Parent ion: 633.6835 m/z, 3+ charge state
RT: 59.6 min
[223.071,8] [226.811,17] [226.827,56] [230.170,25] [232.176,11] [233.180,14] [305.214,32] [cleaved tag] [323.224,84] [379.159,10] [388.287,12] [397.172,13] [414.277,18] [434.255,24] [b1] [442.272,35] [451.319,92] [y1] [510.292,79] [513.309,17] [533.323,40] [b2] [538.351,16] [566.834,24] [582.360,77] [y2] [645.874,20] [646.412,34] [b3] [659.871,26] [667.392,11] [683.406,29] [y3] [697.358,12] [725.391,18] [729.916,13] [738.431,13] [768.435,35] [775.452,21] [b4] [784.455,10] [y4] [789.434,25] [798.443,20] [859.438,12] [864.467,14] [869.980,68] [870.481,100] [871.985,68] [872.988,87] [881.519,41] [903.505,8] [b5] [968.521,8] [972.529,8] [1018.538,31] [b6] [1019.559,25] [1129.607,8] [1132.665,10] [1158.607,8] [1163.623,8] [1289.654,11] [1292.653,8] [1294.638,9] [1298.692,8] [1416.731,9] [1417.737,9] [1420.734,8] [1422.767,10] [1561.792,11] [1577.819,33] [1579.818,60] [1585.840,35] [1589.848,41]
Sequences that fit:
* (+304.21)-EVLEQDPTTMK(+304.21) (secure, 99%)
Modified residues: a TMTpro tag on the N-terminus and a TMTpro tag on K11
Formula: C70[13C]14H141N15[15N]4O27S
Monoisotopic mass: 1898.0316 Da
Share of listed intensity explained: 23%
Backbone bonds with an ion: 10 of 10
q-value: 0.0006
Source protein: Uncharacterized protein (Bd3708, Q6MH50)
Protein positions: 49-59
Taxon: Bdellovibrio bacteriovorus

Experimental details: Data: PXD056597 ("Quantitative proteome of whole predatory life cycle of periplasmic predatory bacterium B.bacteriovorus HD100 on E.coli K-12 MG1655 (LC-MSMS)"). The sample under study is from Bdellovibrio bacteriovorus HD100. Sample conditions: strain: HD100 and K-12 MG1655; material: cell pellet; genotype: wild type; medium: Ca/HEPES buffer. Enzyme used for proteolysis: trypsin. Instrument of acquisition: Orbitrap Fusion Lumos.